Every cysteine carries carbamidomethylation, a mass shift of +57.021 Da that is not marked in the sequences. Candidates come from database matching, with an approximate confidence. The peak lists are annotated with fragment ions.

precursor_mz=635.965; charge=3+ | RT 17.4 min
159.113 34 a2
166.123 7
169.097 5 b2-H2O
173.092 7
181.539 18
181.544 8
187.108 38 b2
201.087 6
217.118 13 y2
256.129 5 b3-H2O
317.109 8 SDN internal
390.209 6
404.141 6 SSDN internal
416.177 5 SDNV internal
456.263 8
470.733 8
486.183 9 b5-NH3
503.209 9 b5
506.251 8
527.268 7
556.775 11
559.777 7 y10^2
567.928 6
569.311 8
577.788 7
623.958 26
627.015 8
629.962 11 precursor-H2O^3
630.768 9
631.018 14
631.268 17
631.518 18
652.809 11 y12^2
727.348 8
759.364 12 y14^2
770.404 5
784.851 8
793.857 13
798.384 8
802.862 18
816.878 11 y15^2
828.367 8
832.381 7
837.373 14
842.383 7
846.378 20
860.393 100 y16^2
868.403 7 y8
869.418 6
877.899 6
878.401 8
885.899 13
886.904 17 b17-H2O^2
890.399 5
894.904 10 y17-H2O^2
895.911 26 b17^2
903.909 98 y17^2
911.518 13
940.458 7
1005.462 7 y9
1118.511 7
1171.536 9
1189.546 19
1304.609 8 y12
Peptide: VSSDNVADLHEKYSGSTP
Est. probability: 99%
Molecular formula: C80H124N22O32
Calculated mass: 1904.8752 Da
Explained intensity: 52%
Bond coverage: 11 of 17
Order not fixed by the main ion series: A7-D8, E11-S16

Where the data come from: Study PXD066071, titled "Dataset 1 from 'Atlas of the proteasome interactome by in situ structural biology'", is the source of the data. The origin of the sample is Homo sapiens. Digested with trypsin. Measurements were performed with Orbitrap Eclipse as the instrument.